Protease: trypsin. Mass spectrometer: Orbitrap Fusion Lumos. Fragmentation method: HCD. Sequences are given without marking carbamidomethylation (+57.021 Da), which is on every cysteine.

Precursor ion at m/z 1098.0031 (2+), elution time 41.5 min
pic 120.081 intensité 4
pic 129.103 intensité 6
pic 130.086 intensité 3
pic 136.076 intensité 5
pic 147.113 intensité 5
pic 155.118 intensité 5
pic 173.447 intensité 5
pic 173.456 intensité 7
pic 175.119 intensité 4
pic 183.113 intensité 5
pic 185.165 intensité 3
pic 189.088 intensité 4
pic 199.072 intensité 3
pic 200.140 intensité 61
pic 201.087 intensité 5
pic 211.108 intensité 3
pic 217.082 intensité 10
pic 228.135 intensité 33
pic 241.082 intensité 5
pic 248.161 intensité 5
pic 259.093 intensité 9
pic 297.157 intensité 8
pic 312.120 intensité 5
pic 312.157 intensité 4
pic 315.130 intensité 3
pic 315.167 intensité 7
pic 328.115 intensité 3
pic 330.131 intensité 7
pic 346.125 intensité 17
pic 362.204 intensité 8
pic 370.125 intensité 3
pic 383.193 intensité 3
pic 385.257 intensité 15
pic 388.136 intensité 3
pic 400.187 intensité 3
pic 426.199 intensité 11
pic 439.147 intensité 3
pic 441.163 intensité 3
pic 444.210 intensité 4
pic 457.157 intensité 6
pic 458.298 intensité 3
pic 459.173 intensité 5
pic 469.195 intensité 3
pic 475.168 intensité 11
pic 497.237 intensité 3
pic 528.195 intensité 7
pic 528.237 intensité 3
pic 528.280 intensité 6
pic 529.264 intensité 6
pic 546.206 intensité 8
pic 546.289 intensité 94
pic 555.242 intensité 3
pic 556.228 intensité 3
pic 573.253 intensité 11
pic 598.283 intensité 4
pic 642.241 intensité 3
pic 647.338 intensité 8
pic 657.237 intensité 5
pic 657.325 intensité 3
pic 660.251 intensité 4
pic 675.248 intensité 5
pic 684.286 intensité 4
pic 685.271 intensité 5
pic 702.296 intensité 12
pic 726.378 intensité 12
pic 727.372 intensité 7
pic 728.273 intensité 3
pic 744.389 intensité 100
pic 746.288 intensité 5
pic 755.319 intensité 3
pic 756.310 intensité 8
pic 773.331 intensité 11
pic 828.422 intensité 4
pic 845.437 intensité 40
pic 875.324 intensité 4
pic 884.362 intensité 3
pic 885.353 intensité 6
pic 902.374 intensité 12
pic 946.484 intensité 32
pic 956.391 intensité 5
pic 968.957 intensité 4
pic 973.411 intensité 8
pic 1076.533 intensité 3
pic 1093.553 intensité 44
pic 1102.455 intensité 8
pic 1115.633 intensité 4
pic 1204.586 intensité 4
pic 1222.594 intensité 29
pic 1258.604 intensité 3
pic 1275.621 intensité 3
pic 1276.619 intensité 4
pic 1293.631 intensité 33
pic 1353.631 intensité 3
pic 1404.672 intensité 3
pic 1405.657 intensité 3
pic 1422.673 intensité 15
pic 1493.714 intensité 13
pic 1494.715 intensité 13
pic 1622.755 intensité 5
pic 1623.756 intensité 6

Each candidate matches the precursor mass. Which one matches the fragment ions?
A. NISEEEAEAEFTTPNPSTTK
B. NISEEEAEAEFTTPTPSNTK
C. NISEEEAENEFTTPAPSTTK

Best fit: B

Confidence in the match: near certain
Fragment ions: y1 +K at 147.113, y2 +T at 248.161, y3 +N at 362.204, y5 +PS at 546.289, y6 +T at 647.338, y7 +P at 744.389, y8 +T at 845.437, y9 +T at 946.484, y10 +F at 1093.553, y11 +E at 1222.594, y12 +A at 1293.631, y13 +E at 1422.673, y14 +A at 1493.714, y15 +E at 1622.755, b2 +NI at 228.135, b3 +S at 315.167, b4 +E at 444.210, b5 +E at 573.253, b6 +E at 702.296, b7 +A at 773.331, b8 +E at 902.374, b9 +A at 973.411, b10 +E at 1102.455, y1-18 at 129.103, y1-17 at 130.086, y5-18 at 528.280, y5-17 at 529.264, y7-18 at 726.378, y10-17 at 1076.533, y11-18 at 1204.586, y12-18 at 1275.621, y13-18 at 1404.672, y13-17 at 1405.657, b2-17 at 211.108, b3-18 at 297.157, b4-18 at 426.199, b5-18 at 555.242, b5-17 at 556.228, b6-18 at 684.286, b6-17 at 685.271, b7-18 at 755.319, b7-17 at 756.310, b8-18 at 884.362, b8-17 at 885.353, b9-17 at 956.391, a2 at 200.140, int. SE-28 at 189.088, int. SE-18 at 199.072, int. EA at 201.087, int. SE at 217.082, int. EE-18 at 241.082, int. EE at 259.093, int. EEA-18 at 312.120, int. SEE-18 at 328.115, int. EEA at 330.131, int. SEE at 346.125, int. EEE-18 at 370.125, int. PTPS at 383.193, int. EEE at 388.136, int. EEEA at 459.173, int. SEEE at 475.168, int. PTPSN at 497.237, int. PTPSNT at 598.283, immonium F at 120.081, y12-18 iso1 at 1276.619, y14 iso1 at 1494.715, y15 iso1 at 1623.756